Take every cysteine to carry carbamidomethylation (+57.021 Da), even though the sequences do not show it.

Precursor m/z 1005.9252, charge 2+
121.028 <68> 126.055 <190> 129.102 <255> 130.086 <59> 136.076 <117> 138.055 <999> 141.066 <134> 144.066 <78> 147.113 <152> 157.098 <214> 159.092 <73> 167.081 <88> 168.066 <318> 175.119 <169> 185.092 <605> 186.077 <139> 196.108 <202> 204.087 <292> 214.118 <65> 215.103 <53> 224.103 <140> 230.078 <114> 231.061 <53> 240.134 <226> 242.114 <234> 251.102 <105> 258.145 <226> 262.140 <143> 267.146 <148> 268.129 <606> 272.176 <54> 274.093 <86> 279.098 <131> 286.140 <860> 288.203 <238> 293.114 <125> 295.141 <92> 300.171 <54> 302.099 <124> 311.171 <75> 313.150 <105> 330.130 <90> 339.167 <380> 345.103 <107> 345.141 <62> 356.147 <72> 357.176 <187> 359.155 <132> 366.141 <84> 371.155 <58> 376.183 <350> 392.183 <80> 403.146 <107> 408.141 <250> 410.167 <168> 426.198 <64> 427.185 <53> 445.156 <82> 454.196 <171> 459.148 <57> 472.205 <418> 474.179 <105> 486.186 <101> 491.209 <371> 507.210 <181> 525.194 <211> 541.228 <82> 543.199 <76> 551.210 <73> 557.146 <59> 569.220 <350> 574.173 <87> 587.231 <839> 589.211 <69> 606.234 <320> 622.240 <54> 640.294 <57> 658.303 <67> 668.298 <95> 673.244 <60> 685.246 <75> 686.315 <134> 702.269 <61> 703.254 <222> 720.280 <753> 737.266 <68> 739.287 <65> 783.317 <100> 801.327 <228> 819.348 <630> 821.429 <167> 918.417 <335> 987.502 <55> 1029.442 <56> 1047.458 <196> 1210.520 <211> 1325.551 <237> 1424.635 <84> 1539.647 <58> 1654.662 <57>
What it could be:
  (+26.02)-TGTADDVDYEVVNDDNDK, strong
PTMs: an acetaldehyde adduct on the N-terminus | Theoretical neutral mass: 2009.8338 Da | Explained intensity: 66% | Backbone bonds with an ion: 16 of 17
Interpreted peaks: {"y1": 147.113, "y2": 262.140, "y3": 376.183, "y4": 491.209, "y5": 606.234, "y6": 720.280, "y7": 819.348, "y8": 918.417, "y9": 1047.458, "y10": 1210.520, "y11": 1325.551, "y13": 1539.647, "y14": 1654.662, "b2": 185.092, "b3": 286.140, "b4": 357.176, "b5": 472.205, "b6": 587.231, "b8": 801.327, "y1-H2O": 129.102, "y1-NH3": 130.086, "y3-NH3": 359.155, "y4-NH3": 474.179, "y5-NH3": 589.211, "y6-H2O": 702.269, "y6-NH3": 703.254, "y9-H2O": 1029.442, "b2-H2O": 167.081, "b3-H2O": 268.129, "b4-H2O": 339.167, "b5-H2O": 454.196, "b6-H2O": 569.220, "b8-H2O": 783.317, "a2": 157.098, "a3": 258.145, "int(VN)": 214.118, "int(DV)": 215.103, "int(ND)": 230.078, "int(DD)": 231.061, "int(DY-CO)": 251.102, "int(DY)": 279.098, "int(YE)": 293.114, "int(ADD)": 302.099, "int(DDV)": 330.130, "int(NDD)": 345.103, "int(GTAD)": 345.141, "int(YEV)": 392.183, "int(TADD)": 403.146, "int(DYE)": 408.141, "int(DDVD)": 445.156, "int(NDDN)": 459.148, "int(VDYE)": 507.210, "imm Y": 136.076}

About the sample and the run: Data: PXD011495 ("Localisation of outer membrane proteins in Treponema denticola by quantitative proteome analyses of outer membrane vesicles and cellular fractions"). The sample under study is from Treponema denticola ATCC 35405. The sample: strain: ATCC 35405. Cleavage enzyme: trypsin. For these measurements the instrument was Q Exactive and fragmentation was done by HCD.